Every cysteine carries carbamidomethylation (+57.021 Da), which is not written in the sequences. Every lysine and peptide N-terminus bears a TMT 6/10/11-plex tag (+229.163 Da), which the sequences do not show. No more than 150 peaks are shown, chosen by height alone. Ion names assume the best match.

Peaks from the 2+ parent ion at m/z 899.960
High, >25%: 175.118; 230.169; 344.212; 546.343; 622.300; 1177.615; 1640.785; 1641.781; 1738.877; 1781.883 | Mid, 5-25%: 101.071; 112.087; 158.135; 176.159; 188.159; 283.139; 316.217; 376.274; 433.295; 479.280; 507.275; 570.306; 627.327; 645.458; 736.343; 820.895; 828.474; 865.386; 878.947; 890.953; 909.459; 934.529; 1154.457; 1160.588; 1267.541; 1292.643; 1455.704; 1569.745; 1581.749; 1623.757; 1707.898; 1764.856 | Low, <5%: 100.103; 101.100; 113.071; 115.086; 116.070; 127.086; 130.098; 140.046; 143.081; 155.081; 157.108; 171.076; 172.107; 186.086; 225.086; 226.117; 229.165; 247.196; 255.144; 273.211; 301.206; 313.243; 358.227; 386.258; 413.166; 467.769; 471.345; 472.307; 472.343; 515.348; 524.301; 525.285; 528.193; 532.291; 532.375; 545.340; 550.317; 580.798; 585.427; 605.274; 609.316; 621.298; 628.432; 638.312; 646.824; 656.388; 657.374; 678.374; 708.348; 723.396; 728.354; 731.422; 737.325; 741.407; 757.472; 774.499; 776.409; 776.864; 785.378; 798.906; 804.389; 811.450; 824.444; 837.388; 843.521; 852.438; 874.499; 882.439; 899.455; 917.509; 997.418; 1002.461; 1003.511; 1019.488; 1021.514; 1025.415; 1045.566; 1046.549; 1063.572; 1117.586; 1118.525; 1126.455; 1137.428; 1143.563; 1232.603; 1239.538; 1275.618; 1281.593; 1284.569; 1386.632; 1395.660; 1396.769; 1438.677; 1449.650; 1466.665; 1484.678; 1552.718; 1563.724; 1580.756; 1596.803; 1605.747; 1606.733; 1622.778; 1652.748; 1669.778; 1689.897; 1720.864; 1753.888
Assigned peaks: 1177.615: y7; 230.169: cleaved tag; 622.300: b3; 175.118: y1; 344.212: b1; 890.953: p-H2O²⁺; 645.458: y3; 934.529: y5; 1154.457: b7; 1455.704: y9; 507.275: b2; 865.386: b5; 1160.588: y7-NH3; 316.217: a1; 479.280: a2; 1292.643: y8; 736.343: b4; 112.087: R-NH3 immonium; 1267.541: b8; 1063.572: y6; 532.375: y2; 837.388: a5; 467.769: y5²⁺; 728.354: y9²⁺; 774.499: y4; 1025.415: b6; 1275.618: y8-NH3; 580.798: y7-NH3²⁺; 628.432: y3-NH3; 515.348: y2-NH3; 917.509: y5-NH3; 1126.455: a7; 646.824: y8²⁺; 997.418: a6; 1438.677: y9-NH3; 157.108: y1-H2O; 605.274: b3-NH3; 532.291: y6²⁺; 1239.538: a8; 638.312: y8-NH3²⁺; 757.472: y4-NH3; 804.389: b9-NH3²⁺; 1046.549: y6-NH3; 1045.566: y6-H2O; 708.348: a4; 1137.428: b7-NH3
Rank 1: NYDNECELKR
Match confidence: confident
PTMs: only the fixed ones
Matched intensity: 42%
Precursor neutral mass: 1797.905 Da

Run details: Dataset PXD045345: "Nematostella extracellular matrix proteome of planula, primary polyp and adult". Sample origin: Nematostella vectensis. Sample conditions: material: decellularized mesoglea (extracellular matrix). Proteins were proteolysed with trypsin. Spectrometer: Q Exactive.